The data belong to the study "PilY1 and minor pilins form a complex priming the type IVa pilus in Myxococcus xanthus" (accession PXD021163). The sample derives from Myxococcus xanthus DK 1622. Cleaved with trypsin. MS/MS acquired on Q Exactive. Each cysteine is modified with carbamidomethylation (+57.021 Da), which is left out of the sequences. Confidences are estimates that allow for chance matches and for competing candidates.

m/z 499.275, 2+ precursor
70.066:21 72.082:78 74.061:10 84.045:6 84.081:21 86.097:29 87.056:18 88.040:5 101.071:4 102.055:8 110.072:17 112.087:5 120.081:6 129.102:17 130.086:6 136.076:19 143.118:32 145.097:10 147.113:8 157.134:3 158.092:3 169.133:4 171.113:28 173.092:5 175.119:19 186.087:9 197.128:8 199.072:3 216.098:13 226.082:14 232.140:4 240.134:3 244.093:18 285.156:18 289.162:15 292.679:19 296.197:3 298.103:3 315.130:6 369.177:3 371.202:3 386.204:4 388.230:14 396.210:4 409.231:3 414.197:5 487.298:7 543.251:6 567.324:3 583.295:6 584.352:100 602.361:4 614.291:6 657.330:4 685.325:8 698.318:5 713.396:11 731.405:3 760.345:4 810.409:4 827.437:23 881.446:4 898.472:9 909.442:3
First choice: VANEPVVGGR (prob. 99%)
Mods: none
Elemental formula: C42H72N14O14
Calculated mass: 996.5352 Da
Explained intensity: 70%
Cleavages seen: 9 of 9
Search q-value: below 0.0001
Protein's organism: Myxococcus xanthus
Observed mass: 996.535 Da
Ion assignments: 70.066: imm P, 72.082: imm V, 84.045: imm E-18, 87.056: imm N, 102.055: imm E, 112.087: imm R-17, 143.118: a2, 158.092: y1-17, 169.133: int. PV-28, 171.113: b2, 175.119: y1, 186.087: int. AN, 197.128: int. PV, 216.098: int. NE-28, 226.082: int. NE-18, 232.140: y2, 244.093: int. NE, 285.156: b3, 289.162: y3, 292.679: y6^2, 296.197: int. PVV, 315.130: int. ANE, 371.202: y4-17, 386.204: a4, 388.230: y4, 414.197: b4, 487.298: y5, 567.324: y6-17, 584.352: y6, 713.396: y7, 810.409: y8-17, 827.437: y8, 881.446: y9-17, 898.472: y9